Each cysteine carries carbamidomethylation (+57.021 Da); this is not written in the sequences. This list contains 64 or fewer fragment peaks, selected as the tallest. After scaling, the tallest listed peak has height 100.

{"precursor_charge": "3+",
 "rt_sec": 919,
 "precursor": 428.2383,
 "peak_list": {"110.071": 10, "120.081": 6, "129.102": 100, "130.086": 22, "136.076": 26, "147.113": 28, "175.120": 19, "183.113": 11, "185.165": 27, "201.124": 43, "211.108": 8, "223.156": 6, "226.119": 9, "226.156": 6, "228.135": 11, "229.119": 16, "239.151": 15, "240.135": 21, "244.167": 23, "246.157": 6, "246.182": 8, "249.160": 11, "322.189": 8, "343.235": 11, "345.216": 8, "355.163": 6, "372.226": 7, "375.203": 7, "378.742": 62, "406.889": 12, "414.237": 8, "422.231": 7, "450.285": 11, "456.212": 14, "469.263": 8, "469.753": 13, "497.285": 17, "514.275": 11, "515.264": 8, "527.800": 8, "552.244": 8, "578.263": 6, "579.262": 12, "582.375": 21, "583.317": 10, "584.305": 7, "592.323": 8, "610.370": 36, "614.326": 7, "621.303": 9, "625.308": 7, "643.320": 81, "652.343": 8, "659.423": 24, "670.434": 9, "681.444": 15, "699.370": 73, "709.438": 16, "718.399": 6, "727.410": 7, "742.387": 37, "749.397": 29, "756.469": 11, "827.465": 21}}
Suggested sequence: VEVQKPQETPK, almost certain, 99%
Modifications: none | Precursor error: +0.2 ppm | Explained intensity: 38% | Source protein: Translation initiation factor IF-3 (KIW84_040294, A0A9D5APJ7) | Protein positions: 238-248 | Organism: Pisum sativum | Order taken from the database: V3-Q4, P6-E8
Assigned peaks: 129.102 -> y1-H2O, 699.370 -> y6, 201.124 -> a2, 147.113 -> y1, 244.167 -> y2, 130.086 -> y1-NH3, 827.465 -> y7, 229.119 -> b2, 456.212 -> internal-PQET, 469.753 -> b8++, 583.317 -> y10-H2O++, 592.323 -> y10++, 527.800 -> y9++, 345.216 -> y3, 414.237 -> y7++, 469.263 -> y8-H2O++, 211.108 -> b2-H2O, 584.305 -> y5-H2O, 226.156 -> y2-H2O, 355.163 -> internal-PQE

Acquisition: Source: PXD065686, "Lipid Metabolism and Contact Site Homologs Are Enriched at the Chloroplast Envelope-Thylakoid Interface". Sample: Lathyrus oleraceus. Sample details: material: chloroplast membrane fraction; extract: sucrose gradient membrane fraction, in-gel tryptic digest. The proteins underwent trypsin digestion. The instrument was Orbitrap Eclipse.